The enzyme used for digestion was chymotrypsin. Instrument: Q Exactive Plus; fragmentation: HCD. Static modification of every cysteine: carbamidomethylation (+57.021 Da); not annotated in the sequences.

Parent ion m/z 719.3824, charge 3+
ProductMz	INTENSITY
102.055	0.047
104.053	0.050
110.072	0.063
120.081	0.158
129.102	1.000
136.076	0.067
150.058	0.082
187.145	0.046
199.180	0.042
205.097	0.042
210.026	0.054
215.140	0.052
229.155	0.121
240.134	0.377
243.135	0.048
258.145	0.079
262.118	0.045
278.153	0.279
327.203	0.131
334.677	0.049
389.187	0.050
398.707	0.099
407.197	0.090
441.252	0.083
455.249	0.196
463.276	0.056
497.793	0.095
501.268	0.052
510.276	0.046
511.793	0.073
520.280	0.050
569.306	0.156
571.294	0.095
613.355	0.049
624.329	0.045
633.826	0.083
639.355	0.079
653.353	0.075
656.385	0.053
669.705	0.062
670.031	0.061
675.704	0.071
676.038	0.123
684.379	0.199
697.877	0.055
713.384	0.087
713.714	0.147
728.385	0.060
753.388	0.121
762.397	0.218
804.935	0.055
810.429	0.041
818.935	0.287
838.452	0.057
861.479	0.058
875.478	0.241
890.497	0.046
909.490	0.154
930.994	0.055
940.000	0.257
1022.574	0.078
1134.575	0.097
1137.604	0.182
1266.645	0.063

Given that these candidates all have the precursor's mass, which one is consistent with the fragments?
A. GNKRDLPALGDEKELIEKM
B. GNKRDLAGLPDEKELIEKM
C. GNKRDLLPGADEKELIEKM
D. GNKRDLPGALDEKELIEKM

Pick D, GNKRDLPGALDEKELIEKM. b and y ions matched in the spectrum: 20 for A, 20 for B, 20 for C and 23 for D.

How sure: almost certain, 99%
Ions assigned: y1+ 150.058 | y2+ 278.153 | y3+ 407.197 | y4+ 520.280 | y7+ 890.497 | y8++ 510.276 | y9+ 1134.575 | y10++ 624.329 | b5+ 571.294 | b6+ 684.379 | b8+ 838.452 | b9+ 909.490 | b9++ 455.249 | b10+ 1022.574 | b10++ 511.793 | b11+ 1137.604 | b11++ 569.306 | b12+ 1266.645 | b12++ 633.826 | b13++ 697.877 | b15++ 818.935 | b16++ 875.478 | b17++ 940.000 | y3-H2O+ 389.187 | y8-H2O++ 501.268 | b14-H2O++ 753.388 | b15-NH3++ 810.429 | b17-H2O++ 930.994 | a6+ 656.385 | parent-H2O+++ 713.384 | parent-NH3+++ 713.714 | int EL-CO 215.140 | int EK-H2O 240.134 | int EL 243.135 | int EK 258.145 | imm. E 102.055 | imm. M 104.053